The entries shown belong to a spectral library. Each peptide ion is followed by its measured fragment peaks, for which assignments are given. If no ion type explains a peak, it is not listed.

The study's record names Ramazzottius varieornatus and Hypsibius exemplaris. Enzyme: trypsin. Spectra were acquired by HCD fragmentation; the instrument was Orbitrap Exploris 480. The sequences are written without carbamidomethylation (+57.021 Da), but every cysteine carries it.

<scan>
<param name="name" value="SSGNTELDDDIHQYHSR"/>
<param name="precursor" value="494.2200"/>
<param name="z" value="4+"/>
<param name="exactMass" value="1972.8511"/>
<productMz>157.061 172.072 175.071 175.120 201.124 203.103 213.088 214.083 216.100 229.119 231.062 231.098 251.150 259.103 262.151 266.126 314.162 346.088 346.134 399.210 414.200 429.177 430.158 447.184 459.171 462.230 470.742 528.254 558.211 562.273 576.232 577.248 585.769 634.279 634.773 643.281 690.332 690.824 699.823 755.342 764.344 810.363 814.865 827.390 940.466 1285.563</productMz>
<relInt>9 12 29 15 9 12 8 12 6 10 8 12 8 6 22 7 7 24 6 21 77 16 7 17 14 6 41 26 16 51 10 5 36 12 17 100 70 9 64 17 9 5 7 59 6 5</relInt>
<ion>"b2-H2O+" "internal GN" "b2+" "y1+" "internal LD-CO" "internal TE-CO" "internal TE-H2O" "b3-H2O+" "internal NT" "internal LD" "internal DD" "internal TE" "internal IH" "internal SGN" "y2+" "internal HQ" "y7+++" "internal DDD" "b4+" "y3+" "y6++" "b5-H2O+" "b5-NH3+" "b5+" "internal LDDD" "y7-NH3++" "y7++" "y8++" "b6-H2O+" "y4+" "b6+" "y9-NH3++" "y9++" "y10-H2O++" "y10-NH3++" "y10++" "y5+" "y11-H2O++" "y11++" "y12-H2O++" "y12++" "y6-NH3+" "y13++" "y6+" "y7+" "y10+"</ion>
</scan>
Confidence in the match: almost certain, 99%

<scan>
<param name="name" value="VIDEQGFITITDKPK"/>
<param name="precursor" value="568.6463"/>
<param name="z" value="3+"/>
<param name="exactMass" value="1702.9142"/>
<productMz>185.165 213.160 217.082 244.166 245.078 328.183 588.335 701.426 746.389 802.472 915.547 1119.647</productMz>
<relInt>100 14 21 29 18 18 25 22 31 46 22 38</relInt>
<ion>"a2+" "b2+" "internal TD" "y2+" "internal DE" "b3+" "y5+" "y6+" "y13++" "y7+" "y8+" "y10+"</ion>
</scan>
Confidence in the match: almost certain, 99%

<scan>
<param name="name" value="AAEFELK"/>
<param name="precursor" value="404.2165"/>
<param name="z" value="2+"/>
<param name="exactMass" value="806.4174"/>
<productMz>86.096 102.055 115.087 120.081 129.102 130.087 143.081 147.113 173.092 201.087 242.187 243.134 249.124 259.108 260.197 272.125 277.118 348.154 371.230 388.150 389.238 390.203 406.162 477.198 536.309 647.342 665.352 736.387</productMz>
<relInt>33 18 100 12 14 8 60 21 9 10 3 3 7 9 40 3 17 3 10 9 10 2 18 5 37 18 56 37</relInt>
<ion>"immonium L/I" "immonium E" "a2+" "immonium F" "y1-H2O+" "y1-NH3+" "b2+" "y1+" "internal AE-CO" "internal AE" "y2-H2O+" "internal EL" "internal EF-CO" "internal EF-H2O" "y2+" "b3+" "internal EF" "internal AEF" "y3-H2O+" "internal EFE-H2O" "y3+" "internal FEL" "internal EFE" "internal AEFE" "y4+" "y5-H2O+" "y5+" "y6+"</ion>
</scan>
Confidence in the match: almost certain, 99%

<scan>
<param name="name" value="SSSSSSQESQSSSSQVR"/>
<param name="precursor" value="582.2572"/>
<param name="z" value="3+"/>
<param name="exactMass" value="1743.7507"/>
<productMz>157.061 175.071 175.119 198.088 216.098 244.093 258.108 262.104 274.186 279.654 285.120 303.131 327.131 331.124 345.141 390.160 402.246 430.714 432.173 489.277 505.188 576.311 651.258 663.343 732.359 750.374 780.298 860.419 878.433 948.440 965.464 1094.511</productMz>
<relInt>15 40 16 12 29 24 5 4 9 4 6 5 9 10 10 4 8 5 5 27 5 40 6 51 8 100 8 7 26 8 22 15</relInt>
<ion>"b2-H2O+" "b2+" "y1+" "internal SQ-H2O" "internal SQ" "b3-H2O+" "internal QE" "b3+" "y2+" "y5-H2O++" "internal SSQ-H2O" "internal SSQ" "internal SQE-H2O" "b4-H2O+" "internal SQE" "internal SSSQ" "y3+" "y8-H2O++" "internal SSQE" "y4+" "b6-H2O+" "y5+" "b7+" "y6+" "y7-H2O+" "y7+" "b8+" "y8-H2O+" "y8+" "y9-NH3+" "y9+" "y10+"</ion>
</scan>
Confidence in the match: almost certain, 99%

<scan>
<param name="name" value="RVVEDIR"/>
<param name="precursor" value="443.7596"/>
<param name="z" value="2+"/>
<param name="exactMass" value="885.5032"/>
<productMz>102.055 112.087 157.108 158.092 175.119 239.150 271.176 288.203 355.248 385.222 435.248 467.265 484.286 582.289 599.315 631.345 684.408 712.406 730.408</productMz>
<relInt>1 2 3 3 16 1 3 100 1 2 5 2 5 11 79 2 2 3 5</relInt>
<ion>"immonium E" "immonium R-NH3" "y1-H2O+" "y1-NH3+" "y1+" "b2-NH3+" "y2-NH3+" "y2+" "b3+" "y3-H2O+" "prec-NH3++" "b4-NH3+" "b4+" "b5-NH3+" "b5+" "y5+" "a6+" "b6+" "y6+"</ion>
</scan>
Confidence in the match: almost certain, 99%

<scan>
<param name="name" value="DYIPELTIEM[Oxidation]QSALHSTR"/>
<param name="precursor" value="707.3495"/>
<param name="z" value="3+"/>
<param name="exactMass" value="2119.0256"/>
<productMz>175.119 199.107 215.140 227.103 251.103 279.098 326.174 340.187 344.181 363.198 392.185 441.235 500.255 576.958 613.342 644.820 684.375 695.345 695.847 751.884 771.414 832.936 856.432 864.938 899.476 982.501 1046.505 1111.547 1175.541 1288.645 1389.681</productMz>
<relInt>6 12 4 37 100 72 5 16 4 21 4 9 23 17 10 9 6 9 10 20 15 21 9 55 8 10 6 16 24 8 7</relInt>
<ion>"y1+" "internal PE-CO" "internal LT" "internal PE" "a2+" "b2+" "internal ELT-H2O" "internal IPE" "internal ELT" "y3+" "b3+" "y8-H2O++" "y4+" "y15+++" "y5+" "y11++" "y6+" "y12++" "y12++ M+1" "y13++" "y7+" "y15-CH4SO++" "y15-NH3++" "y15++" "y8+" "y9-CH4SO+" "y9+" "y10-CH4SO+" "y10+" "y11+" "y12+"</ion>
</scan>
Confidence in the match: almost certain, 99%